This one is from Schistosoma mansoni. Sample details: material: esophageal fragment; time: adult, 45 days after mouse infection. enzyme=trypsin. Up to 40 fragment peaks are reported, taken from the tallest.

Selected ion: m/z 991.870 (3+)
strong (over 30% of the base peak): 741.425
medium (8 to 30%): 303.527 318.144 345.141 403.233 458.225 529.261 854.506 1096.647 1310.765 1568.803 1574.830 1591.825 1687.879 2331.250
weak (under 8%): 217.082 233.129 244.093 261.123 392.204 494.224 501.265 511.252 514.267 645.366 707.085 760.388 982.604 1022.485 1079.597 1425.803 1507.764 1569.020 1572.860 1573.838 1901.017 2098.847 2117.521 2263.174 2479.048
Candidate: TDQIAIPYGITIDFDTLNKLPPSATLR
Certainty: highly likely
Molecular formula: C135H217N33O42 | Theoretical neutral mass: 2972.5859 Da | Share of listed intensity explained: 57% | Backbone bonds with an ion: 11 of 26 | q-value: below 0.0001
What each peak is:
741.425: y7
854.506: y8
982.604: y9
1096.647: y10
1310.765: y12
1425.803: y13
1572.860: y14
217.082: b2
345.141: b3
458.225: b4
529.261: b5
511.252: b5-H2O
501.265: a5
233.129: int(PY-CO)
244.093: int(DQ)
261.123: int(PY)
318.144: int(PYG)